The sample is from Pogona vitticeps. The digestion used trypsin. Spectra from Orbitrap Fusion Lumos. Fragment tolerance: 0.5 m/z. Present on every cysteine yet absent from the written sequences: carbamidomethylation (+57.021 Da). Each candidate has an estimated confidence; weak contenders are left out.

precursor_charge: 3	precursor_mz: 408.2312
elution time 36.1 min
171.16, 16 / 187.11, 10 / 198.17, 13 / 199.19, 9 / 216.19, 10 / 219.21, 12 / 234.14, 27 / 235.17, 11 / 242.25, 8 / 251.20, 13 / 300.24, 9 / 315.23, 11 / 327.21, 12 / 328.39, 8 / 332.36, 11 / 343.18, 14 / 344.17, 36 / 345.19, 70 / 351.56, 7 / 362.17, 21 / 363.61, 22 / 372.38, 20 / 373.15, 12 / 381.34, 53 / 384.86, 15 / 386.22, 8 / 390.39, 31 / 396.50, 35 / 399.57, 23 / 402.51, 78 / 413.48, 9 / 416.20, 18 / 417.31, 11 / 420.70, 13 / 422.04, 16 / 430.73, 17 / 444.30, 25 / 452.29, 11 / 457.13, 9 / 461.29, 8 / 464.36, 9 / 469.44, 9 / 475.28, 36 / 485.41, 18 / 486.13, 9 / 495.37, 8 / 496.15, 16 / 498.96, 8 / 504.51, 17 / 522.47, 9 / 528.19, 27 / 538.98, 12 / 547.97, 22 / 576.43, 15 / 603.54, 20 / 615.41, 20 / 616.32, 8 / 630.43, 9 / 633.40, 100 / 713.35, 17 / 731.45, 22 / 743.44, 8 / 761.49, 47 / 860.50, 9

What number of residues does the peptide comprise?
The peptide has 11 residues.

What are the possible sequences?
QSFVKGTIQSK [0.99]

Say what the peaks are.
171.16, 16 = unknown / 187.11, 10 = unknown / 198.17, 13 = unknown / 199.19, 9 = unknown / 216.19, 10 = b2 or y2-H2O / 219.21, 12 = unknown / 234.14, 27 = y2 / 235.17, 11 = unknown / 242.25, 8 = unknown / 251.20, 13 = unknown / 300.24, 9 = unknown / 315.23, 11 = unknown / 327.21, 12 = unknown / 328.39, 8 = unknown / 332.36, 11 = unknown / 343.18, 14 = unknown / 344.17, 36 = y3-H2O / 345.19, 70 = b3-H2O or y3-NH3 / 351.56, 7 = unknown / 362.17, 21 = y3 / 363.61, 22 = unknown / 372.38, 20 = unknown / 373.15, 12 = unknown / 381.34, 53 = y7^2 / 384.86, 15 = unknown / 386.22, 8 = unknown / 390.39, 31 = unknown / 396.50, 35 = unknown / 399.57, 23 = unknown / 402.51, 78 = parent-H2O^3 / 413.48, 9 = unknown / 416.20, 18 = unknown / 417.31, 11 = unknown / 420.70, 13 = unknown / 422.04, 16 = unknown / 430.73, 17 = unknown / 444.30, 25 = unknown / 452.29, 11 = unknown / 457.13, 9 = unknown / 461.29, 8 = unknown / 464.36, 9 = unknown / 469.44, 9 = unknown / 475.28, 36 = y4 / 485.41, 18 = unknown / 486.13, 9 = unknown / 495.37, 8 = b9^2 or y9-H2O^2 / 496.15, 16 = unknown / 498.96, 8 = unknown / 504.51, 17 = y9^2 / 522.47, 9 = unknown / 528.19, 27 = unknown / 538.98, 12 = b10^2 or y10-H2O^2 / 547.97, 22 = y10^2 / 576.43, 15 = y5 / 603.54, 20 = unknown / 615.41, 20 = unknown / 616.32, 8 = unknown / 630.43, 9 = unknown / 633.40, 100 = y6 / 713.35, 17 = unknown / 731.45, 22 = unknown / 743.44, 8 = unknown / 761.49, 47 = y7 / 860.50, 9 = y8

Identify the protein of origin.
Myosin-4-like (LOC110075059, A0ABM5FM93), residues 45 to 55.

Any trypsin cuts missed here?
1; cleavage was missed after K5.

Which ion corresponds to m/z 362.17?
The m/z 362.17 peak is y3, meaning the last 3 residues (QSK), charge 1+.